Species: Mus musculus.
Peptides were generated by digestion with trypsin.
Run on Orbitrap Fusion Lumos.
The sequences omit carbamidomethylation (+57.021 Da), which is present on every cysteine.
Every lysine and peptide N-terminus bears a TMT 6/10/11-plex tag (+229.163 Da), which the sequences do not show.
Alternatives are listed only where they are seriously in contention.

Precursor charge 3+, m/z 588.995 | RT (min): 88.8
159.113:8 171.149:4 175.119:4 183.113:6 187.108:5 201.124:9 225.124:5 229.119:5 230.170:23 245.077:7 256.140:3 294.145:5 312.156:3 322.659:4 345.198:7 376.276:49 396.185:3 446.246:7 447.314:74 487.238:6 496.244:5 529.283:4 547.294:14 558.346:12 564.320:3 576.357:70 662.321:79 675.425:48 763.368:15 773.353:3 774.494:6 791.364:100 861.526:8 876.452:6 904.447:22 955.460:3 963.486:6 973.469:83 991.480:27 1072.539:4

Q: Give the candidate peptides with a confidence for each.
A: DTTDELSVVEAK
Estimated probability: 99%

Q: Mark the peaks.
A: 791.364 -> b5; 973.469 -> b7-18; 662.321 -> b4; 447.314 -> y2; 576.357 -> y3; 376.276 -> y1; 675.425 -> y4; 991.480 -> b7; 230.170 -> whole tag; 904.447 -> b6; 763.368 -> a5; 547.294 -> b3; 558.346 -> y3-18; 201.124 -> int(LS); 159.113 -> int(SV-28); 861.526 -> y6; 446.246 -> b2; 345.198 -> b1; 245.077 -> int(DE); 963.486 -> a7; 774.494 -> y5; 876.452 -> a6; 183.113 -> int(LS-18); 229.119 -> int(VE); 187.108 -> int(SV); 1072.539 -> b8-18; 529.283 -> b3-18; 773.353 -> b5-18